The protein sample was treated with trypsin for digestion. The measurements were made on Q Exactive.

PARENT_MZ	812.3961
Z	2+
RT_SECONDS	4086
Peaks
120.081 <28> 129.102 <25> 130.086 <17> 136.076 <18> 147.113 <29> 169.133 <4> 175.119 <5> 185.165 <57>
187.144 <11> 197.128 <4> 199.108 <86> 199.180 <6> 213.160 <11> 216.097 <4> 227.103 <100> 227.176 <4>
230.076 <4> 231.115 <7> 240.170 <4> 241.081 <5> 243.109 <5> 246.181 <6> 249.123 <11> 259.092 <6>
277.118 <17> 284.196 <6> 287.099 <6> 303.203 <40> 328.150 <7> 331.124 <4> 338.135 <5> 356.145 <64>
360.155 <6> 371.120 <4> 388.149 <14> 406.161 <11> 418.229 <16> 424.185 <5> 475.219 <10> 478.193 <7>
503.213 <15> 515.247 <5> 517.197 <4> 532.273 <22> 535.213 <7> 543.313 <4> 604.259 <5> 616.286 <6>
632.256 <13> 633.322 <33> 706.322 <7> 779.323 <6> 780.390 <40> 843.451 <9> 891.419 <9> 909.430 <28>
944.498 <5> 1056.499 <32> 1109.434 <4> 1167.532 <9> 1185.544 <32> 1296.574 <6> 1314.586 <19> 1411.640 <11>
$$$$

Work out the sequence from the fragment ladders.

The 2+ precursor at m/z 812.3961 corresponds to a neutral mass of 1622.778 Da.

Here is the y series, read from the C-terminus and starting from water plus a proton (19.018):
y1 147.113: +128.095 = K
y2 246.181: +99.068 = V
y3 303.203: +57.022 = G
y4 418.229: +115.026 = D
y5 532.273: +114.044 = N
y6 633.322: +101.049 = T
y7 780.390: +147.068 = F
y8 909.430: +129.040 = E
y9 1056.499: +147.069 = F
y10 1185.544: +129.045 = E
y11 1314.586: +129.042 = E
y12 1411.640: +97.054 = P
From the final y ion to the full peptide (MH+): 212.14 = possibly L/I + V

The steps fix [212.14 Da]PEEFEFTNDGVK, where a mass stands for residues that they leave open.

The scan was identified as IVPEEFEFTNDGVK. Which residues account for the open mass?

Gap 212.14 -> IV (212.152)
Its calculated mass is 1622.783 Da, and the precursor gives 1622.778.

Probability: 99%
Peak annotations: imm. F at 120.08 | y_1-H2O at 129.10 | y_1-NH3 at 130.09 | y_1 at 147.11 | int VP-CO at 169.13 | a_2 at 185.17 | int VP at 197.13 | int PE-CO at 199.11 | b_2 at 213.16 | int TN at 216.10 | int PE at 227.10 | int ND at 230.08 | int FT-H2O at 231.12 | int EE-H2O at 241.08 | y_2 at 246.18 | int FT at 249.12 | int EE at 259.09 | int EF at 277.12 | int NDG at 287.10 | y_3 at 303.20 | int TND at 331.12 | int PEE-H2O at 338.14 | int PEE at 356.15 | int TNDG at 388.15 | int EEF at 406.16 | y_4 at 418.23 | int FEF at 424.19 | int FTND at 478.19 | int PEEF at 503.21 | y_5-NH3 at 515.25 | y_5 at 532.27 | int PEEFE at 632.26 | y_6 at 633.32 | y_12²⁺ at 706.32 | int PEEFEF at 779.32 | y_7 at 780.39 | y_8-H2O at 891.42 | y_8 at 909.43 | y_9 at 1056.50 | y_10-H2O at 1167.53 | y_10 at 1185.54 | y_11-H2O at 1296.57 | y_11 at 1314.59 | y_12 at 1411.64